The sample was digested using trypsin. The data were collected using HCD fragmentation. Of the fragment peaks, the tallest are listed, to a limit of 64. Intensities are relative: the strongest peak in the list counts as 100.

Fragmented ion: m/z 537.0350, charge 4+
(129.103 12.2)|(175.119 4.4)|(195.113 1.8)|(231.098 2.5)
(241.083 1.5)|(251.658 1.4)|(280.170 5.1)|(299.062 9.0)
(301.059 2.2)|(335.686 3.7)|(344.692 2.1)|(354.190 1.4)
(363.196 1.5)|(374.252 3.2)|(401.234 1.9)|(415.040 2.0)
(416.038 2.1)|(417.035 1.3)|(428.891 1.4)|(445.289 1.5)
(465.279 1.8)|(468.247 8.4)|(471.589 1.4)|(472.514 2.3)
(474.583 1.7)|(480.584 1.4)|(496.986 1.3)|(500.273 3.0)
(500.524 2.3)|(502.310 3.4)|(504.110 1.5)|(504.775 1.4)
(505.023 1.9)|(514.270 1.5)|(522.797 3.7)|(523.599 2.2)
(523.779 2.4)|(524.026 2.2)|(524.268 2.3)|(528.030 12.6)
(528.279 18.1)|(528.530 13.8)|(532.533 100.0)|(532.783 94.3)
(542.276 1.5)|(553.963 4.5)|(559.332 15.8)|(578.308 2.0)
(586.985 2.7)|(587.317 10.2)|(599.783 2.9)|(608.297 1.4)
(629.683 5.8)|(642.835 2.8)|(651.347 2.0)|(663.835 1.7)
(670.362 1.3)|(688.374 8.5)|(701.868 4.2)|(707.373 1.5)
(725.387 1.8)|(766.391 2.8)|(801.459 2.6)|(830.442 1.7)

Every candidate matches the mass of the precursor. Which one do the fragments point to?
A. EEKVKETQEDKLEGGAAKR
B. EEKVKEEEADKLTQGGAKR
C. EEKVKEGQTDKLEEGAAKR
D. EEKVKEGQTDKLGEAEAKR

Which one? A, EEKVKETQEDKLEGGAAKR. In terms of matched b and y ions, the counts are 22 for A, 9 for B, 12 for C and 9 for D.

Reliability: 99%
Fragment ions:
532.533,prec-H2O++++
532.783,prec-NH3++++
559.332,y6
587.317,y11++
688.374,y7
468.247,y13+++
629.683,y17+++
280.170,y6++
553.963,y15+++
175.119,y1
701.868,y13++
335.686,y7-H2O++
522.797,y10++
502.310,y5
374.252,y3
599.783,b10-H2O++
766.391,y14++
642.835,y12-NH3++
586.985,y16+++
801.459,y8
231.098,a2
472.514,y17++++
344.692,y7++
651.347,y12++
578.308,y11-H2O++
505.023,y18++++ isotope
401.234,y8++
725.387,b6-H2O
465.279,y9++
663.835,b11-H2O++
830.442,y15++
363.196,b6-H2O++
542.276,b9-H2O++
241.083,b2-H2O
445.289,y4
251.658,y5++
504.775,y18++++
670.362,y7-H2O